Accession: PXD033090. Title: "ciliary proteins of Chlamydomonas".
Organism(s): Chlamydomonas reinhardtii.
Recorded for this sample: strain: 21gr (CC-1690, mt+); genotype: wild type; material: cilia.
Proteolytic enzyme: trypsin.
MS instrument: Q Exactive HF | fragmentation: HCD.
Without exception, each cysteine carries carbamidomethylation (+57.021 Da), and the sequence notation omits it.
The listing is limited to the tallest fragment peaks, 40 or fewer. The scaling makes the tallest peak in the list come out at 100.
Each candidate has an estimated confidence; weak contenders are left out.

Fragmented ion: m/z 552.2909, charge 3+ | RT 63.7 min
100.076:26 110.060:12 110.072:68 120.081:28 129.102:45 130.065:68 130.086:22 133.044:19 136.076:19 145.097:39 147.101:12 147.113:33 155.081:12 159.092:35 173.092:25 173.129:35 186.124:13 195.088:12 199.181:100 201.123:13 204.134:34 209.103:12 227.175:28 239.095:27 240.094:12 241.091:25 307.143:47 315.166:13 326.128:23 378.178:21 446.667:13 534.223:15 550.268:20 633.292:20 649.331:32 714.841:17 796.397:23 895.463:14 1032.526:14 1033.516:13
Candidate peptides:
1. LLMGHAHVFVTAACK 99%
Chemical formula: C74H119N21O18S2
Error: +1.5 ppm
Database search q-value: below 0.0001
Measured neutral mass: 1653.851 Da
Explained peaks: 199.18 -> a2, 110.07 -> H immonium, 307.14 -> y2, 129.10 -> y1-H2O, 145.10 -> internal TA-CO, 173.13 -> internal VT-CO, 147.11 -> y1, 649.33 -> y6, 227.18 -> b2, 120.08 -> F immonium, 173.09 -> internal TA, 326.13 -> internal MGH, 796.40 -> y7, 130.09 -> y1-NH3, 378.18 -> y3, 550.27 -> y5, 133.04 -> C(cam) immonium, 714.84 -> y13²⁺, 1032.53 -> y9, 895.46 -> y8, 201.12 -> internal VT, 209.10 -> internal HA, 195.09 -> internal GH, 155.08 -> internal TA-H2O